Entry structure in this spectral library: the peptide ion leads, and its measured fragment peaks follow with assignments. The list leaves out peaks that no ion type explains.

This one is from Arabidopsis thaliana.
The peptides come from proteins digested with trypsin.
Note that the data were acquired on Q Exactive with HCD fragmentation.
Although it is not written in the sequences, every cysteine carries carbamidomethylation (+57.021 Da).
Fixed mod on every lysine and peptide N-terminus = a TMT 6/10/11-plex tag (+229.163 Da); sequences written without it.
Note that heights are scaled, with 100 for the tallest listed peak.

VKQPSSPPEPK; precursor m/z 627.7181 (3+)
mass = 227.102; ab = 6; annotation = PE internal
mass = 230.170; ab = 45; annotation = cleaved tag
mass = 301.242; ab = 9; annotation = a1
mass = 324.153; ab = 7; annotation = PPE internal
mass = 329.237; ab = 9; annotation = b1
mass = 343.750; ab = 9; annotation = b2^2
mass = 350.215; ab = 11; annotation = y4^2
mass = 376.276; ab = 12; annotation = y1
mass = 398.741; ab = 65; annotation = y5^2
mass = 407.780; ab = 37; annotation = b3^2
mass = 473.327; ab = 100; annotation = y2
mass = 499.824; ab = 36; annotation = b5^2
mass = 534.333; ab = 25; annotation = b6-H2O^2
mass = 543.339; ab = 62; annotation = b6^2
mass = 582.862; ab = 9; annotation = b7-H2O^2
mass = 602.372; ab = 7; annotation = y3
mass = 621.716; ab = 9; annotation = prec-H2O^3
mass = 622.052; ab = 22; annotation = prec-NH3^3
mass = 686.492; ab = 7; annotation = b2
mass = 699.422; ab = 61; annotation = y4
mass = 704.915; ab = 24; annotation = b9^2
mass = 776.956; ab = 9; annotation = y10^2
mass = 777.455; ab = 11; annotation = y10^2 13C
mass = 796.477; ab = 57; annotation = y5
mass = 814.557; ab = 17; annotation = b3
mass = 883.510; ab = 13; annotation = y6
mass = 998.640; ab = 12; annotation = b5
mass = 1057.679; ab = 19; annotation = a6
mass = 1067.609; ab = 21; annotation = y8
mass = 1085.666; ab = 31; annotation = b6
mass = 1408.834; ab = 7; annotation = b9
Estimated confidence: high

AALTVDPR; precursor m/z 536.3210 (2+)
mass = 158.092; ab = 2; annotation = y1-NH3
mass = 175.119; ab = 16; annotation = y1
mass = 230.170; ab = 7; annotation = cleaved tag
mass = 254.161; ab = 3; annotation = y2-H2O
mass = 255.144; ab = 6; annotation = y2-NH3
mass = 272.171; ab = 100; annotation = y2
mass = 273.212; ab = 2; annotation = a1
mass = 301.207; ab = 7; annotation = b1
mass = 344.250; ab = 3; annotation = a2
mass = 372.244; ab = 10; annotation = b2
mass = 457.333; ab = 2; annotation = a3
mass = 485.328; ab = 10; annotation = b3
mass = 568.365; ab = 1; annotation = b4-H2O
mass = 586.376; ab = 8; annotation = b4
mass = 667.434; ab = 1; annotation = b5-H2O
mass = 685.446; ab = 4; annotation = b5
mass = 800.471; ab = 56; annotation = b6
Estimated confidence: high

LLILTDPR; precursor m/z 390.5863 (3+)
mass = 158.092; ab = 2; annotation = y1-NH3
mass = 175.119; ab = 23; annotation = y1
mass = 230.170; ab = 13; annotation = cleaved tag
mass = 254.161; ab = 3; annotation = y2-H2O
mass = 255.144; ab = 9; annotation = y2-NH3
mass = 272.171; ab = 100; annotation = y2
mass = 315.259; ab = 11; annotation = a1
mass = 343.253; ab = 47; annotation = b1
mass = 428.343; ab = 8; annotation = a2
mass = 456.338; ab = 63; annotation = b2
mass = 488.245; ab = 2; annotation = y4
mass = 541.427; ab = 4; annotation = a3
mass = 569.422; ab = 19; annotation = b3
mass = 601.330; ab = 2; annotation = y5
mass = 682.506; ab = 1; annotation = b4
Estimated confidence: high

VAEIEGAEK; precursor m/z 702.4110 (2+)
mass = 230.170; ab = 100; annotation = cleaved tag
mass = 301.243; ab = 32; annotation = a1
mass = 329.238; ab = 48; annotation = b1
mass = 376.275; ab = 34; annotation = y1
mass = 400.275; ab = 24; annotation = b2
mass = 501.325; ab = 11; annotation = a3
mass = 505.317; ab = 15; annotation = y2
mass = 529.318; ab = 64; annotation = b3
mass = 576.352; ab = 9; annotation = y3
mass = 614.408; ab = 7; annotation = a4
mass = 633.376; ab = 49; annotation = y4
mass = 642.402; ab = 26; annotation = b4
mass = 693.402; ab = 16; annotation = prec-H2O^2
mass = 693.891; ab = 22; annotation = prec-NH3^2
mass = 743.444; ab = 6; annotation = a5
mass = 744.413; ab = 7; annotation = y5-H2O
mass = 762.421; ab = 42; annotation = y5
mass = 771.443; ab = 40; annotation = b5
mass = 828.467; ab = 12; annotation = b6
mass = 875.503; ab = 32; annotation = y6
mass = 899.502; ab = 17; annotation = b7
mass = 1004.549; ab = 24; annotation = y7
mass = 1028.547; ab = 17; annotation = b8
mass = 1075.582; ab = 63; annotation = y8
Estimated confidence: high

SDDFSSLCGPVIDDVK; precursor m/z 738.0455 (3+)
mass = 120.081; ab = 11; annotation = imm. F
mass = 133.043; ab = 14; annotation = imm. C(cam)
mass = 155.081; ab = 20; annotation = GP internal
mass = 169.133; ab = 39; annotation = PV-CO internal
mass = 197.128; ab = 16; annotation = PV internal
mass = 218.059; ab = 5; annotation = CG internal
mass = 230.170; ab = 18; annotation = cleaved tag
mass = 254.150; ab = 11; annotation = GPV internal
mass = 315.111; ab = 5; annotation = CGP internal
mass = 344.145; ab = 3; annotation = IDD internal
mass = 376.275; ab = 50; annotation = y1
mass = 414.181; ab = 5; annotation = CGPV internal
mass = 432.231; ab = 9; annotation = b2
mass = 475.343; ab = 50; annotation = y2
mass = 507.810; ab = 7; annotation = y7^2
mass = 547.256; ab = 41; annotation = b3
mass = 590.370; ab = 46; annotation = y3
mass = 687.389; ab = 4; annotation = y4-H2O
mass = 688.376; ab = 3; annotation = y4-NH3
mass = 694.325; ab = 23; annotation = b4
mass = 705.397; ab = 100; annotation = y4
mass = 753.359; ab = 4; annotation = a5
mass = 763.344; ab = 15; annotation = b5-H2O
mass = 781.355; ab = 26; annotation = b5
mass = 800.467; ab = 4; annotation = y5-H2O
mass = 818.481; ab = 74; annotation = y5
mass = 840.392; ab = 11; annotation = a6
mass = 850.378; ab = 47; annotation = b6-H2O
mass = 868.388; ab = 58; annotation = b6
mass = 917.556; ab = 12; annotation = y6
mass = 953.476; ab = 16; annotation = a7
mass = 963.458; ab = 17; annotation = b7-H2O
mass = 981.471; ab = 33; annotation = b7
mass = 1014.601; ab = 22; annotation = y7
mass = 1071.623; ab = 19; annotation = y8
mass = 1113.504; ab = 14; annotation = a8
mass = 1141.500; ab = 28; annotation = b8
mass = 1198.522; ab = 40; annotation = b9
mass = 1231.653; ab = 6; annotation = y9
mass = 1366.645; ab = 3; annotation = a11
mass = 1394.648; ab = 3; annotation = b11
Estimated confidence: high